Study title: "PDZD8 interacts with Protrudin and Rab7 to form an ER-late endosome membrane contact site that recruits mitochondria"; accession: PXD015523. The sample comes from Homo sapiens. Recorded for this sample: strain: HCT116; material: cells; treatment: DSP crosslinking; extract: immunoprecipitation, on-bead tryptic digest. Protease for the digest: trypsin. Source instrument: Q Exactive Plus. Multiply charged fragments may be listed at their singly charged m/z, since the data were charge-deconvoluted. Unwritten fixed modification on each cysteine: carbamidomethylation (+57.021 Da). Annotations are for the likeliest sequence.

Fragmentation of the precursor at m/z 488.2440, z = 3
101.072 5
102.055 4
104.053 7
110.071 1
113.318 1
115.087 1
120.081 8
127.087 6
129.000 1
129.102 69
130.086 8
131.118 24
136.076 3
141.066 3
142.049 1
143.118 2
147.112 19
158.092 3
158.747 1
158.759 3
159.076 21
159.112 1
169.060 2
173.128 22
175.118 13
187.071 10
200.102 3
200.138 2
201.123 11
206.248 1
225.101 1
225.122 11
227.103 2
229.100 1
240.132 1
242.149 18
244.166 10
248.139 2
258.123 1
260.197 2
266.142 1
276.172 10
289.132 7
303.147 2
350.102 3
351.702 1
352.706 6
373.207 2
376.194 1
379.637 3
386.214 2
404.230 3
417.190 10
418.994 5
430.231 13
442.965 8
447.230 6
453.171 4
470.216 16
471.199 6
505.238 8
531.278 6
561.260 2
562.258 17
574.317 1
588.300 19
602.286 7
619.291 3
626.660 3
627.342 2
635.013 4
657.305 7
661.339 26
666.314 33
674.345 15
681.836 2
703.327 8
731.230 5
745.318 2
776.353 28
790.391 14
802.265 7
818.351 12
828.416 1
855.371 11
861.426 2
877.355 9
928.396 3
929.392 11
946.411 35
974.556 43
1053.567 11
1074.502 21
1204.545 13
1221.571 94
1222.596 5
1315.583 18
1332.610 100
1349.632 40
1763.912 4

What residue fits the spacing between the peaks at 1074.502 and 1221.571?
Difference 147.069, in line with phenylalanine (F) (residue mass 147.068).

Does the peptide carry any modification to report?
None to report.

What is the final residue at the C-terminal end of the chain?
That is lysine (K).

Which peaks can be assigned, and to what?
y1 147.112, y3 373.207, y4 430.231, y5 531.278, y5 2+ 266.142, y6 588.300, y7 703.327, y8 818.351, y9 946.411, y10 1074.502, y11 1221.571, y12 1349.632, b2 242.149, y1-H2O 129.102, y1-NH3 130.086, y9-H2O 928.396, y9-NH3 929.392, y11-NH3 1204.545, y11-H2O 2+ 602.286, y12-NH3 1332.610, y12-H2O 2+ 666.314, b2-NH3 225.122, int GT-H2O 141.066, int GT 159.076, int PE 227.103, int FK 276.172, int QFK 404.230, imm Q 101.072, imm E 102.055, imm F 120.081

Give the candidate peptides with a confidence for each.
IQFKQDDGTGPEK (prob. 0.99)

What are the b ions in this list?
b2.

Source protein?
Far upstream element-binding protein 2 (KHSRP, Q92945), residues 356 to 368.